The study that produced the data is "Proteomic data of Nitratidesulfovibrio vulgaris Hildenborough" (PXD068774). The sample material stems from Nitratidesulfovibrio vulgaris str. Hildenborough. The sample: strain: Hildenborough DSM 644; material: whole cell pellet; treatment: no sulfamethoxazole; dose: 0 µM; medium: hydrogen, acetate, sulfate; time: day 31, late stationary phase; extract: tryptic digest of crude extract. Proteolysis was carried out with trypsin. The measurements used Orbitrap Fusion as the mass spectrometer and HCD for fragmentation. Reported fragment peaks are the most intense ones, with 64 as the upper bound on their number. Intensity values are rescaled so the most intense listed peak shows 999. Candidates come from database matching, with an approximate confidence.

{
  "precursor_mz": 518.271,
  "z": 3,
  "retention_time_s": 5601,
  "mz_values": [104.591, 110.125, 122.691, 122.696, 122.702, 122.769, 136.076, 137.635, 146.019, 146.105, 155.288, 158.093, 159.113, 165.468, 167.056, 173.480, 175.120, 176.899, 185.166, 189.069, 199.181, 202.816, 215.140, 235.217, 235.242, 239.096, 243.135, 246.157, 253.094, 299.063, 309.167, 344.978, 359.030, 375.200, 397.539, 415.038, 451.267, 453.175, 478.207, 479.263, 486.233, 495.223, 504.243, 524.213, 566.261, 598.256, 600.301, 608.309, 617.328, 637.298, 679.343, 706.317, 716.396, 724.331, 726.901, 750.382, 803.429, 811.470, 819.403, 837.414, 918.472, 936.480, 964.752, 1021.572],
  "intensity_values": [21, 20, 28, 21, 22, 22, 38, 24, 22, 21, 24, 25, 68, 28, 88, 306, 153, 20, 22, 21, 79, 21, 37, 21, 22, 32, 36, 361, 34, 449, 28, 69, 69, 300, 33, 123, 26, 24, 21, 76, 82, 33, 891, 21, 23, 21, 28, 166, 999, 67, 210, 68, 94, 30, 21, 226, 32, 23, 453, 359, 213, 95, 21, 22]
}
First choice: LLDHEAASVLEEAR (99%)
Mods: none
Molecular formula: C66H109N19O24
Calculated monoisotopic mass: 1551.7893 Da
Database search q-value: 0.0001
Protein: Glutamine synthetase, type III (glnN, Q72CM5)
Position in protein: 672-685
Assigned peaks: y1-17 158.093, y1 175.120, a2 199.181, int LE-28 215.140, int LE 243.135, y2 246.157, int DH 253.094, y5^2+ 309.167, y3 375.200, a4 451.267, int DHEA 453.175, b4 479.263, y4-18 486.233, int LDHE 495.223, y4 504.243, y5-17 600.301, b5 608.309, y5 617.328, b6 679.343, y6 716.396, b7 750.382, y7 803.429, b8-18 819.403, b8 837.414, b9-18 918.472, b9 936.480